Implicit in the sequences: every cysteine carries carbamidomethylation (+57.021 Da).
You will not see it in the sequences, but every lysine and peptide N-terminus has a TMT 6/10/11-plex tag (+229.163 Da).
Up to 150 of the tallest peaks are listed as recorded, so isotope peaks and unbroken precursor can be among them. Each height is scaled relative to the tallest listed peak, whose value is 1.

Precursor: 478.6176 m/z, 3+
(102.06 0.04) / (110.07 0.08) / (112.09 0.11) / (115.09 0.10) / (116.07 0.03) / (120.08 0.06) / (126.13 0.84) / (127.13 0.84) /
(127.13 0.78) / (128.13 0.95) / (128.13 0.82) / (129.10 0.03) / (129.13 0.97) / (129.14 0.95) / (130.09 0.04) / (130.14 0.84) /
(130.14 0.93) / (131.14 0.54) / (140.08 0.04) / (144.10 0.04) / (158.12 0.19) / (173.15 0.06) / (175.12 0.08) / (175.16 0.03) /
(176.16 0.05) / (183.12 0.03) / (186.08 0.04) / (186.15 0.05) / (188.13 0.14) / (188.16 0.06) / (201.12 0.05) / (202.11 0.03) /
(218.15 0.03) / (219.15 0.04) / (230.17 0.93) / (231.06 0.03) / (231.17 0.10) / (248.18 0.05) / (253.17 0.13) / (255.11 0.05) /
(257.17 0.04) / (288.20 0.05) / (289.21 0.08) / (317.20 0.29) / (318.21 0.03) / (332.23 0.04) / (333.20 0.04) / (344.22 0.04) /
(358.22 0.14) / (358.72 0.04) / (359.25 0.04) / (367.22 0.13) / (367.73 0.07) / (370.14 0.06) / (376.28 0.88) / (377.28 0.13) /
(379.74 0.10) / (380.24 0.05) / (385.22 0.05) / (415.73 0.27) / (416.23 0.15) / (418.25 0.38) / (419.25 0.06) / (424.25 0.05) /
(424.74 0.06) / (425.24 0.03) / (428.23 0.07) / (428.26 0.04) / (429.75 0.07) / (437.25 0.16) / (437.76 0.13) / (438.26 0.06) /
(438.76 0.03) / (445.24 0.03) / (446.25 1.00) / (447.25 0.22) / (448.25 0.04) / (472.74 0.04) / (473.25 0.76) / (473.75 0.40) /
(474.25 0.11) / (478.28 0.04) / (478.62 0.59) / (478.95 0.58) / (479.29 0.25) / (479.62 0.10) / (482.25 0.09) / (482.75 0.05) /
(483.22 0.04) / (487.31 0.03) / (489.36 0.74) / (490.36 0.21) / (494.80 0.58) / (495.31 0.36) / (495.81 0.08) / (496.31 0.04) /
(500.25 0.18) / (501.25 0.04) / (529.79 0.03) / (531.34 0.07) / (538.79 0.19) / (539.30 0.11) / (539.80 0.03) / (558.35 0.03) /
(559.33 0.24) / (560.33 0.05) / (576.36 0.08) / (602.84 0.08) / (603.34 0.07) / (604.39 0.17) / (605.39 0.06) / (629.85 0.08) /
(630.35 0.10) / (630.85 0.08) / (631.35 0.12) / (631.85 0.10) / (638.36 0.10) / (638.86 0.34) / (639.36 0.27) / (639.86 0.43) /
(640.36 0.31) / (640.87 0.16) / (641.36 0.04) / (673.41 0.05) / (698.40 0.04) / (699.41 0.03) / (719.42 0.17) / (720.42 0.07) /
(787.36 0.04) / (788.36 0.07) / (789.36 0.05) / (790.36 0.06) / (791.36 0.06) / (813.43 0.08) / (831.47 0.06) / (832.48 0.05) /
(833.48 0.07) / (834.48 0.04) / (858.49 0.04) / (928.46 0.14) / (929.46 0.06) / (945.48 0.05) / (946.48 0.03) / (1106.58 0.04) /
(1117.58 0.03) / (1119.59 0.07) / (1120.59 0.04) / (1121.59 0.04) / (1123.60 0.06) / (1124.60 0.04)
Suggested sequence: SEIRDDIK (confidence 99%)
Mods: only the fixed ones
Chemical formula: C56[13C]8H110N14[15N]2O20
Mass error: +1.3 ppm
Matched intensity: 75%
Backbone bonds with an ion: 7 of 7
Measured neutral mass: 1432.831 Da
Specificity: one end was not made by the enzyme
Residues whose order the peaks leave open: none
Fragment ions:
376.28  y1
489.36  y2
604.39  y3
719.42  y4
494.80  y6^2
317.20  b1
446.25  b2
559.33  b3
358.22  b4^2
415.73  b5^2
945.48  b6
473.25  b6^2
529.79  b7^2
359.25  y1-NH3
858.49  y5-NH3
429.75  y5-NH3^2
428.23  b2-H2O
698.40  b4-NH3
813.43  b5-NH3
928.46  b6-NH3
289.21  a1
418.25  a2
531.34  a3
478.62  precursor^3
231.06  int. DD
385.22  int. IRD
500.25  int. IRDD
102.06  Imm-E
112.09  Imm-R-NH3
230.17  tag ion
126.13  reporter ion
127.13  reporter ion
127.13  reporter ion
128.13  reporter ion
128.13  reporter ion
129.13  reporter ion
129.14  reporter ion
130.14  reporter ion
130.14  reporter ion
131.14  reporter ion
231.17  tag ion+i
318.21  b1+i
358.72  b4^2+i
377.28  y1+i
416.23  b5^2+i
419.25  a2+i
447.25  b2+i
448.25  b2+2i
473.75  b6^2+i
474.25  b6^2+2i
478.95  precursor^3+i
479.29  precursor^3+2i
479.62  precursor^3+3i
490.36  y2+i
495.31  y6^2+i
495.81  y6^2+2i
496.31  y6^2+3i
501.25  int. IRDD+i
560.33  b3+i
605.39  y3+i
699.41  b4-NH3+i
720.42  y4+i
929.46  b6-NH3+i
946.48  b6+i

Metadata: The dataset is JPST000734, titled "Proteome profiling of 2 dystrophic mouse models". Species sampled: Mus musculus. Sample conditions: strain: C57BL/6 background; material: tibialis anterior muscle; health: mixed: healthy and Duchenne muscular dystrophy models; multiplexed genotypes: wild type, mdx, mdx52 (3 mice each); fraction: IEF fraction 47. The digestion used trypsin. Fragmentation was carried out by HCD, with Q Exactive as the instrument.